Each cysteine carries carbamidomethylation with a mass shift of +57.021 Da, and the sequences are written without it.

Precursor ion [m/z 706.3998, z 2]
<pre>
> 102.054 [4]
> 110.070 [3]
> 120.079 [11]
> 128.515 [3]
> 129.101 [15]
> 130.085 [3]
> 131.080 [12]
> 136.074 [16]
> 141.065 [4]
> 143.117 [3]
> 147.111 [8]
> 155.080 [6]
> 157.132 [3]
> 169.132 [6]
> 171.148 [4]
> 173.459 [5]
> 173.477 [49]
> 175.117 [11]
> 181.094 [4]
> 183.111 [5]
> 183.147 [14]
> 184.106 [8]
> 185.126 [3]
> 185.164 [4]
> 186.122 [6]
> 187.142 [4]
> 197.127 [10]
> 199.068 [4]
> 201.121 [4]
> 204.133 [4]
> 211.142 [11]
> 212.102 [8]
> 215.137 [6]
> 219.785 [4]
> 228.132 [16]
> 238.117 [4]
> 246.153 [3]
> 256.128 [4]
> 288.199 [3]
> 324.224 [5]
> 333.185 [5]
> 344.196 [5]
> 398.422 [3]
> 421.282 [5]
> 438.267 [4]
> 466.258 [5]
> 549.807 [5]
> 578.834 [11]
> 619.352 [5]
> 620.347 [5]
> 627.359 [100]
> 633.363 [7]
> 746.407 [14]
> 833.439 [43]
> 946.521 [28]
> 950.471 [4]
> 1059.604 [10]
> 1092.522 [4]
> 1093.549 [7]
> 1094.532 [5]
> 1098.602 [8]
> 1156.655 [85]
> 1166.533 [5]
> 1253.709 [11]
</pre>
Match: GTPPLLSGSLGVSAR
Estimated confidence: 0.99
Modifications: none
Elemental formula: C61H106N18O20
Matched intensity: 60%
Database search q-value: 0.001
From protein: Alpha-kinase 1 (ROHU_018253, A0A498NF89)
Observed mass: 1410.785 Da
Stretches of unproven order: G1-T2, G8-V12
Explained peaks: a2 = 131.080, b2-H2O = 141.065, y1 = 175.117, int. LS-H2O = 183.111, int. PL-CO = 183.147, int. LS = 201.121, int. PL = 211.142, a3 = 228.132, b3-H2O = 238.117, y2 = 246.153, b3 = 256.128, int. PLL = 324.224, y3 = 333.185, a5 = 438.267, b5 = 466.258, y12 2+ = 578.834, y13 2+ = 627.359, y8 = 746.407, y9 = 833.439, y10 = 946.521, y11 = 1059.604, y12 = 1156.655, y13 = 1253.709

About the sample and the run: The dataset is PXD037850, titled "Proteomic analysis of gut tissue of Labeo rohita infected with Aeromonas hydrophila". In terms of species, the sample is from Labeo rohita. Experimental condition: material: intestine tissue; treatment: vehicle (PBS injection); time: 48 hours post infection. Protein digestion was performed with trypsin. The instrument in this experiment was Orbitrap Fusion; ions were fragmented by HCD.